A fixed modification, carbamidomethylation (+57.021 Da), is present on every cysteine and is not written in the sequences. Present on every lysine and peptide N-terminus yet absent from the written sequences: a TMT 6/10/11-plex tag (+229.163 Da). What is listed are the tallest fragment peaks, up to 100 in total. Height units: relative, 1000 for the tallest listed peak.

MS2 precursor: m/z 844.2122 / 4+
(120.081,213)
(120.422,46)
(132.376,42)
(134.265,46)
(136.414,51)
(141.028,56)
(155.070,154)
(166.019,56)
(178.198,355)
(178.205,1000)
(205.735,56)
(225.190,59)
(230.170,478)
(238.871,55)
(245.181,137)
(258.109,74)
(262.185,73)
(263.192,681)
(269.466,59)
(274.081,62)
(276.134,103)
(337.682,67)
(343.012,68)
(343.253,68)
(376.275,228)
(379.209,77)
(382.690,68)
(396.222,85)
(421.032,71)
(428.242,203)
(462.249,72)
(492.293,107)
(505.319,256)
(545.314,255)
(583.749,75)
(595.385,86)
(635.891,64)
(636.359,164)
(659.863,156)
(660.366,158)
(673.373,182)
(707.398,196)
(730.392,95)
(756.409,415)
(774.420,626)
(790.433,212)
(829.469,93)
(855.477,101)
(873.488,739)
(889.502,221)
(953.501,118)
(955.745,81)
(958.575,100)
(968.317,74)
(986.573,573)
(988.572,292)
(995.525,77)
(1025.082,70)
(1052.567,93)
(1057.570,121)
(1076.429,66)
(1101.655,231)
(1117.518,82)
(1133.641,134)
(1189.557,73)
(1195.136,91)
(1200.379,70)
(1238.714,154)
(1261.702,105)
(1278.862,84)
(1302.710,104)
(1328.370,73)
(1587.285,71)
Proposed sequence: LSDQTVLFQGAGEAALGIAHLVVM[Oxidation]AMEK (firm)
Molecular formula: C144[13C]8H251N35[15N]2O44S2; Calculated monoisotopic mass: 3372.8191 Da; Precursor mass error: +0.2 ppm; Matched intensity: 53%; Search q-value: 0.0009; Protein's organism: Mus musculus; Order not shown by the fragments: S2-D3, G10-A19, H20-L21, V23-M24
What each peak is: 376.275 y1 | 505.319 y2 | 636.359 y3 | 707.398 y4 | 953.501 y6 | 1052.567 y7 | 1302.710 y9 | 343.253 b1 | 545.314 b3 | 673.373 b4 | 774.420 b5 | 873.488 b6 | 986.573 b7 | 1133.641 b8 | 1261.702 b9 | 790.433 y5-CH4SO | 889.502 y6-CH4SO | 988.572 y7-CH4SO | 1101.655 y8-CH4SO | 1238.714 y9-CH4SO | 756.409 b5-H2O | 855.477 b6-H2O | 958.575 a7 | 258.109 internal-AGE | 379.209 internal-GIAH | 120.081 immonium F | 230.170 whole tag

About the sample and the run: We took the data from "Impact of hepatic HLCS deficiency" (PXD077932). Sample: Mus musculus. Sample conditions: run type: fraction series; material: liver; genotype: Hlcs floxed; time: 24 h fasted; tmt mix: eGFP-injected control and iCre-injected Hlcs liver knockout; fraction: 24. Peptides were generated by digestion with trypsin. Run on Orbitrap Fusion Lumos, fragmented with HCD.